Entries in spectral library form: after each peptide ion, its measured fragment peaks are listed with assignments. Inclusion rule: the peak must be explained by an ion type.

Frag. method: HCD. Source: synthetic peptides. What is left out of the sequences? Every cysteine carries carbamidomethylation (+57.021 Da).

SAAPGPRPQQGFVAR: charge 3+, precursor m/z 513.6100
127.086 1 PG-CO internal
131.081 12 a2
141.102 1 AP-CO internal
155.081 3 PG internal
159.076 27 b2
169.097 1 AP internal
175.119 4 y1
230.113 6 b3
246.156 1 y2
345.225 2 y3
408.234 1 PGPR internal
437.242 23 y12 3+
492.293 1 y4
549.314 5 y5
569.810 2 y10-NH3 2+
578.322 19 y10 2+
598.320 4 y11-NH3 2+
606.833 39 y11 2+
633.350 1 PGPRPQ internal
646.846 9 y12-NH3 2+
655.359 100 y12 2+
677.376 2 y6
682.367 1 y13-NH3 2+
690.878 12 y13 2+
902.484 4 y8
Confidence in the match: near certain, 99%